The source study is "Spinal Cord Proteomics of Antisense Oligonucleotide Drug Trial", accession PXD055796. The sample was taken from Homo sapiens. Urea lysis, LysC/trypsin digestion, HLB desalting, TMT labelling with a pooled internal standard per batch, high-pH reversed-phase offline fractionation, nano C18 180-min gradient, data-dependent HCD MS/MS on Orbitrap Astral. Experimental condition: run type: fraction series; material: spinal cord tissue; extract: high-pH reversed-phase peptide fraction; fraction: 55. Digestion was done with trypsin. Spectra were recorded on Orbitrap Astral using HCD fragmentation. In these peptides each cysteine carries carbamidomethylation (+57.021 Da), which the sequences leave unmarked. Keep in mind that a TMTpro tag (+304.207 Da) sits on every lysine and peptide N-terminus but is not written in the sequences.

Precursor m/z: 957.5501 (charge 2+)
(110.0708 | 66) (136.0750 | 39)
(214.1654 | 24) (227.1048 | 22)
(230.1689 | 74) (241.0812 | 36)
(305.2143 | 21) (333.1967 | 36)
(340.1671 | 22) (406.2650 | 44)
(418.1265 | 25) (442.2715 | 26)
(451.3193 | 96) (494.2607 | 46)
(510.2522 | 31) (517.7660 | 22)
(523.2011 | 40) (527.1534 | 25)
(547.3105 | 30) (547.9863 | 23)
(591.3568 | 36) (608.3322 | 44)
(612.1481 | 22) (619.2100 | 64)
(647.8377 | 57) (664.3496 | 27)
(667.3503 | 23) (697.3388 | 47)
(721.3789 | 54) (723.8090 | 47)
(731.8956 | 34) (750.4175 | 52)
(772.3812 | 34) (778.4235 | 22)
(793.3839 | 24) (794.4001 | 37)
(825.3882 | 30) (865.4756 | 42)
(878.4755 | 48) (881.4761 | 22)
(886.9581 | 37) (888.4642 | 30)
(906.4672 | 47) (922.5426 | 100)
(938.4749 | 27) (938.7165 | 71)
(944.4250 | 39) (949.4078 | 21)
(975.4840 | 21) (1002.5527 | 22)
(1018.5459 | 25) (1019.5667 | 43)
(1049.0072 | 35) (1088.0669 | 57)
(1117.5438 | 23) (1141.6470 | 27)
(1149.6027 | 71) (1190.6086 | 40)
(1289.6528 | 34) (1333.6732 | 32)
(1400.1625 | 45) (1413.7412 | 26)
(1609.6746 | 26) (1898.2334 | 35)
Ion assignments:
305.2143 → whole tag
406.2650 → b1
451.3193 → y1
664.3496 → b3
793.3839 → b4
878.4755 → a5
888.4642 → b5-18
906.4672 → b5
1019.5667 → b6
Hits:
1. TEEELLETTLK (90%)
Modified residues: only the fixed ones; Formula: C72[13C]14H146N14[15N]4O29; Calculated monoisotopic mass: 1913.0854 Da; Precursor error: +0.1 ppm; Explained intensity: 16%; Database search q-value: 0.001; Protein match: Liver carboxylesterase 1 (CES1, P23141); Location: 290-300; Observed mass: 1913.086 Da